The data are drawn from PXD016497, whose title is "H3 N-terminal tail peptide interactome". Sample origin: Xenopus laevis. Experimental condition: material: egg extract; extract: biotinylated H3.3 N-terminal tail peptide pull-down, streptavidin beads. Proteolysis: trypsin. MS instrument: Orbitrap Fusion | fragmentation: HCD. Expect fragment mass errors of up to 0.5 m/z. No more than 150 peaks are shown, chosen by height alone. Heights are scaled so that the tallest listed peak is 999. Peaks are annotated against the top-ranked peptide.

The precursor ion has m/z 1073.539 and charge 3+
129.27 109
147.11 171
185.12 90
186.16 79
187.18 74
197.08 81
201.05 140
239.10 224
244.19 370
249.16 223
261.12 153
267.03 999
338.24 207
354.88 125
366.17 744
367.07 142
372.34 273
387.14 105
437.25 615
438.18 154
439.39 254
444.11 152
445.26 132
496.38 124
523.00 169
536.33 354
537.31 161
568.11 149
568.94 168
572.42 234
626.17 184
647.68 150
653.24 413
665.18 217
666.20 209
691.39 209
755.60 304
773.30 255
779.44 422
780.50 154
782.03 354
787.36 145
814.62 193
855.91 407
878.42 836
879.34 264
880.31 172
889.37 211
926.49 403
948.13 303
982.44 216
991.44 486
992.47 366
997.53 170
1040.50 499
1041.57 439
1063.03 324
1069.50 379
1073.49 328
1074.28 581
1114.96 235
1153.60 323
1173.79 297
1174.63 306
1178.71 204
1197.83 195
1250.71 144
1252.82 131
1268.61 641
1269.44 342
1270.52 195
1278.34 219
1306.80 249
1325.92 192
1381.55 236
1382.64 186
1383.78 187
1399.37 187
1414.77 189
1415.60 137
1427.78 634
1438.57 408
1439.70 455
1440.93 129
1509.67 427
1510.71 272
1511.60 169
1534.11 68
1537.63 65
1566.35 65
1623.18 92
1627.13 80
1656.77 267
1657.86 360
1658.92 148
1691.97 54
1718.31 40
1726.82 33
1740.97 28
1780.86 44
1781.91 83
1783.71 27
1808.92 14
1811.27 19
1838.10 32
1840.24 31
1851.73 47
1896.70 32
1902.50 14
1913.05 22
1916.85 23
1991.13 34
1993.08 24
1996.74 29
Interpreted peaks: 267.03 = b2; 878.42 = b8; 366.17 = b3; 1268.61 = y13; 437.25 = b4; 1040.50 = y11; 991.44 = b9; 1439.70 = y15 M+1; 1509.67 = y16; 779.44 = b7; 653.24 = y7; 1438.57 = y15; 855.91 = b15^2; 926.49 = y10; 992.47 = b9 M+1; 536.33 = b5; 782.03 = b14^2; 1269.44 = y13 M+1; 1153.60 = y12; 1174.63 = b11-NH3; 755.60 = y16^2; 1510.71 = y16 M+1; 1656.77 = y17; 879.34 = b8 M+1; 1306.80 = b12; 1381.55 = y14; 1114.96 = y22^2; 239.10 = a2; 249.16 = b2-H2O; 665.18 = b6; 691.39 = y14^2; 338.24 = a3; 1382.64 = y14 M+1; 147.11 = y1; 537.31 = b5 M+1; 780.50 = b7 M+1; 438.18 = b4 M+1; 367.07 = b3 M+1; 496.38 = b9^2; 1691.97 = b15-H2O; 1780.86 = b16; 1838.10 = b17; 1913.05 = y19
Interpretation: [Acetyl]-SHVAVENVLSLDQQFAGLDLNSADAHGAGIK 99%
Modifications: acetylation on the N-terminus | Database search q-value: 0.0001 | Precursor neutral mass: 3217.595 Da | Order not shown by the fragments: S1-H2, S10-D12, S22-D24, A25-I30